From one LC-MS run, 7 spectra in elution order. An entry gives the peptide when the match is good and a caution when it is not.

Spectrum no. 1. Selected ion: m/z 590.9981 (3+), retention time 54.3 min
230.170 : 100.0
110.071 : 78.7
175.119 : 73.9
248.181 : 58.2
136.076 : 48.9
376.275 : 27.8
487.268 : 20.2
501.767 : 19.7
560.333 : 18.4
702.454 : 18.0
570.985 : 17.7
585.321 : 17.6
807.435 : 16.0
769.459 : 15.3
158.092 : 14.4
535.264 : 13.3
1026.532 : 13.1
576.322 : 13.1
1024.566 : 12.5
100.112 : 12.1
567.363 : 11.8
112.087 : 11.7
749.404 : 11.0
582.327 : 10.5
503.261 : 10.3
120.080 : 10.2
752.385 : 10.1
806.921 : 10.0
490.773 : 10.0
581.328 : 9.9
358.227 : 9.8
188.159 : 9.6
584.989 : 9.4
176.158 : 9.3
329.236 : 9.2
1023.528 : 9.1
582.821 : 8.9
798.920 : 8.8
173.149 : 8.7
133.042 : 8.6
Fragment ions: {"112.09": "immonium R-NH3", "136.08": "immonium Y", "158.09": "y1-NH3", "175.12": "y1", "230.17": "tag ion", "501.77": "b4^2+", "535.26": "y9^2+", "567.36": "y5", "584.99": "precursor-H2O^3+", "585.32": "precursor-NH3^3+", "702.45": "b2", "749.40": "b9^2+", "769.46": "y7"}
Suggested sequence: (+229.16)-K(+229.16)DYDTTPPVVR with a sodium ion in place of a proton (+21.982 Da) (unlocalised) (good, 90%)

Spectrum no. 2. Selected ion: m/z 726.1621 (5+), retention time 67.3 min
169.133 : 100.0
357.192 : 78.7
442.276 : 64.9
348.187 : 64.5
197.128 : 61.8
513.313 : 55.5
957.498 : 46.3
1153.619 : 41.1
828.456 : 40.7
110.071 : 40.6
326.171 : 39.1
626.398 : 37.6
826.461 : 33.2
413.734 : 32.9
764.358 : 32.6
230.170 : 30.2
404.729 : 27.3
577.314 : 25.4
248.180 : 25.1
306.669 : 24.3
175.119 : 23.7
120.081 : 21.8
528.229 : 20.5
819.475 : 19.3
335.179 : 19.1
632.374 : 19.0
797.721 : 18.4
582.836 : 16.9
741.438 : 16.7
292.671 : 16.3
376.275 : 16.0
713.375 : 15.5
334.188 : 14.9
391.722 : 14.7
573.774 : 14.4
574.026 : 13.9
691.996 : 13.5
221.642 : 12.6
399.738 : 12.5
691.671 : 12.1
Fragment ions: {"110.07": "immonium H", "120.08": "immonium F", "169.13": "internal PV-CO", "175.12": "y1", "197.13": "internal PV", "221.64": "y4^2+", "230.17": "tag ion", "306.67": "b4^2+", "326.17": "internal PVE", "348.19": "b5-H2O^2+", "357.19": "b5^2+", "404.73": "b6-H2O^2+", "413.73": "b6^2+", "442.28": "y4", "513.31": "y5", "528.23": "internal PVESD", "577.31": "y11^2+", "626.40": "y6", "713.38": "b5", "826.46": "b6", "828.46": "y8", "957.50": "y9", "1153.62": "y11"}
Suggested sequence: (+229.16)-SGTHTLPVEQGDM(+15.99)QGHFSMSVPVESDIAPVAR via the M+2 peak (tentative, 40%) / (+229.16)-SGTHTLPVEQGDMQGHFSM(+15.99)SVPVESDIAPVAR via the M+2 peak (speculative, 35%) / (+229.16)-SGTHTLPVEQGDMQGH(+15.99)FSMSVPVESDIAPVAR via the M+2 peak (speculative, 10%)
Same sequence; the site is what is uncertain.

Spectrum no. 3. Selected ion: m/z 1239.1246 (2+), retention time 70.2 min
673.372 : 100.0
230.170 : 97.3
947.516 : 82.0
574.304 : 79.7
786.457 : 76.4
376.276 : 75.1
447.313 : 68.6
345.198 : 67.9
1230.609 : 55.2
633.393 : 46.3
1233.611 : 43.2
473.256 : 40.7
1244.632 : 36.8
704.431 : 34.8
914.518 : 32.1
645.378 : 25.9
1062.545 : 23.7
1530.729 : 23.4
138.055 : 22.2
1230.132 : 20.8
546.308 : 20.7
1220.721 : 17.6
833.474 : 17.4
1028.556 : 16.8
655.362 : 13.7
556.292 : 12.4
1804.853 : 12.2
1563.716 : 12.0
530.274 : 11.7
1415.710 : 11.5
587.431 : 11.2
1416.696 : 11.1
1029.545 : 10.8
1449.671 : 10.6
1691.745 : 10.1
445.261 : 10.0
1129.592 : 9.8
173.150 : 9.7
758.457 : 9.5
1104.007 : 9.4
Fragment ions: {"230.17": "tag ion", "345.20": "b1", "376.28": "y1", "445.26": "a2", "447.31": "y2", "473.26": "b2", "546.31": "a3", "556.29": "b3-H2O", "574.30": "b3", "633.39": "y3", "645.38": "a4", "655.36": "b4-H2O", "673.37": "b4", "704.43": "y4", "758.46": "a5", "786.46": "b5", "833.47": "y5", "914.52": "b6", "947.52": "y6", "1028.56": "b7", "1062.55": "y7", "1230.61": "precursor-NH3^2+", "1233.61": "y9", "1244.63": "b9", "1415.71": "b11", "1449.67": "y11", "1530.73": "b12", "1563.72": "y12", "1804.85": "y14"}
Suggested sequence: (+229.16)-DQTVIQNTDGNN(+0.98)NEAWAK(+229.16) (firm, 98%)
Precursor error: +4.5 ppm

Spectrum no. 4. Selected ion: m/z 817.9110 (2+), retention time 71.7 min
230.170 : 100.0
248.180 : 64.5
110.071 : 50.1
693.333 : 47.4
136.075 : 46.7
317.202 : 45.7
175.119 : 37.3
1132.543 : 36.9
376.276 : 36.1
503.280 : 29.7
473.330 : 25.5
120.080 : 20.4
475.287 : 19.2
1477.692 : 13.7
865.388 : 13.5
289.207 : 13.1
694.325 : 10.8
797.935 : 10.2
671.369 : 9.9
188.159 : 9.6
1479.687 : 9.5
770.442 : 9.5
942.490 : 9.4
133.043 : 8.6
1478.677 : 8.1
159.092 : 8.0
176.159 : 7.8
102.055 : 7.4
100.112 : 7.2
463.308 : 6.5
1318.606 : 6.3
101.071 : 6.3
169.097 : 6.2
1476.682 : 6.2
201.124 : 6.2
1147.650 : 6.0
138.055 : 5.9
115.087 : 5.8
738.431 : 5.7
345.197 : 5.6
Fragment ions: {"133.04": "immonium C(cam)", "159.09": "immonium W", "175.12": "y1", "230.17": "tag ion", "289.21": "a1", "317.20": "b1", "475.29": "a2", "503.28": "b2", "671.37": "b4", "693.33": "y6", "770.44": "b5", "865.39": "y8", "942.49": "b7", "1132.54": "y11", "1318.61": "y12"}
Suggested sequence: (+229.16)-SWPAVGN(+0.98)C(+57.02)SSAIR (firm, 99%)
Precursor error: -0.7 ppm

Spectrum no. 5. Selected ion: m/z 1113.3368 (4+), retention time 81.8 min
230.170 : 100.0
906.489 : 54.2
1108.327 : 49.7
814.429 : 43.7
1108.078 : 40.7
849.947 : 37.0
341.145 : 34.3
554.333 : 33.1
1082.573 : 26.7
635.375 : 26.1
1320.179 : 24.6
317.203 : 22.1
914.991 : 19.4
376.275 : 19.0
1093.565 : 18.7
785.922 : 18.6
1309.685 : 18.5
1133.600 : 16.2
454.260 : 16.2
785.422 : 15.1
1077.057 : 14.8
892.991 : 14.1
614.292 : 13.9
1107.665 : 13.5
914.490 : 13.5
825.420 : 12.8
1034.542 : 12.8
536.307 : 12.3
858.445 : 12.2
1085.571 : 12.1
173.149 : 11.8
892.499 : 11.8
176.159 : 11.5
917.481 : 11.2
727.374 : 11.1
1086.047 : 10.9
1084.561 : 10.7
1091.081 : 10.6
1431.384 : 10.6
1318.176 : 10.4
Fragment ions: {"230.17": "tag ion", "317.20": "b1", "376.28": "y1", "454.26": "b2", "536.31": "y2", "554.33": "y5^2+", "614.29": "b3", "635.38": "y3", "727.37": "b4", "785.42": "y9^2+", "785.92": "y9^2+ isotope", "814.43": "b10^2+", "849.95": "b11^2+", "906.49": "b12^2+", "1082.57": "y15^2+", "1107.67": "y5", "1320.18": "y19^2+"}
Suggested sequence: (+229.16)-SHC(+57.02)IAEVEK(+229.16)DAIPENLPPLTADFAEDK(+229.16)DVC(+57.02)K(+229.16), carrying a sodium ion in place of a proton (+21.982 Da) at an undetermined site (tentative, 40%)

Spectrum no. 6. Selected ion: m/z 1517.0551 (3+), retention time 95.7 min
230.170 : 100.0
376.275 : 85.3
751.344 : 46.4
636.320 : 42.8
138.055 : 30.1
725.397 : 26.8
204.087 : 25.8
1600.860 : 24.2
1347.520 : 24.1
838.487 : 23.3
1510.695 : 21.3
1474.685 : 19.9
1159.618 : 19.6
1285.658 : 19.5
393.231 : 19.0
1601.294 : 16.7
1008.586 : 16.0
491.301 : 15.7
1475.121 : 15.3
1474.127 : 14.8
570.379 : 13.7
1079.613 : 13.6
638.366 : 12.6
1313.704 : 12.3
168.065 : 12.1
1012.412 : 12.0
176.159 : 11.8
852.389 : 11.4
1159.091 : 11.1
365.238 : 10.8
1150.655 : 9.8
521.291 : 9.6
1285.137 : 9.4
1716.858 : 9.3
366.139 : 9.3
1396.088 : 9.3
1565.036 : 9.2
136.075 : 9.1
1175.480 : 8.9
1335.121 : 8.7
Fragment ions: {"136.08": "immonium Y", "230.17": "tag ion", "365.24": "a1", "376.28": "y1", "393.23": "b1", "491.30": "y2", "521.29": "b2", "636.32": "b3", "638.37": "y3", "725.40": "y4", "751.34": "b4", "838.49": "y5", "852.39": "b5", "1008.59": "y7", "1012.41": "b6", "1079.61": "y8", "1150.66": "y9", "1159.09": "y16^2+", "1175.48": "b7", "1285.14": "y18^2+", "1313.70": "y10", "1347.52": "b9", "1474.13": "b22^2+", "1510.70": "precursor-NH3^3+", "1600.86": "y12"}
Suggested sequence: (+229.16)-YQDDTC(+57.02)YGDAGSAFVVHDK(+229.16)EDDTWYAAGILSFDK(+229.16) via the M+2 peak (firm, 99%)

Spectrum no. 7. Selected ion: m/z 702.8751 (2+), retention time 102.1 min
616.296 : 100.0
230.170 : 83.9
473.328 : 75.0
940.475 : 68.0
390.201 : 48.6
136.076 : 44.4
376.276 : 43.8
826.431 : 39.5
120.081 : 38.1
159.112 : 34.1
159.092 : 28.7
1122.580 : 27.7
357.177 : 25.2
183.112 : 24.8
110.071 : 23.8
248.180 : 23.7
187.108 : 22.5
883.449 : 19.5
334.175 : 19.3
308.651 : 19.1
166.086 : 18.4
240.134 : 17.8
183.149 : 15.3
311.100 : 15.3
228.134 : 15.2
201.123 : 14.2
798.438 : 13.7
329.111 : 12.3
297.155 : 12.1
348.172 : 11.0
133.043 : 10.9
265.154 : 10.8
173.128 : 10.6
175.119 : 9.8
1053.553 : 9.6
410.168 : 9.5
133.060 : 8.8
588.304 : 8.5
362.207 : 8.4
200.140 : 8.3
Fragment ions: {"120.08": "immonium F", "133.04": "immonium C(cam)", "166.09": "y1", "228.13": "internal LGG", "230.17": "tag ion", "265.15": "y2", "334.18": "y3-H2O", "362.21": "a1", "390.20": "b1", "588.30": "a3", "616.30": "b3", "798.44": "a5", "826.43": "b5", "883.45": "b6", "940.48": "b7", "1053.55": "b8", "1122.58": "b9-H2O"}
Suggested sequence: (+229.16)-C(+57.02)PEPLGGLSVF (firm, 99%)
Precursor error: +2.5 ppm

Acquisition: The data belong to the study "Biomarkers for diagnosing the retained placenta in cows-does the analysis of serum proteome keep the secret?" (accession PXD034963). Sample: Bos taurus. The study asked whether the serum proteome of dairy cows reveals biomarkers of retained placenta. Serum collected 12-24 h after calving from 9 cows with retained placenta and 6 with physiologic puerperium was compared by TMT-labelled LC-MS/MS, with each run holding five samples plus a pooled internal standard. Sample conditions: material: serum; time: 12-24 h after calving; mixed groups: retained placenta and physiologic puerperium samples plus pooled internal standard. The digestion used trypsin. What were the spectra measured on? Q Exactive.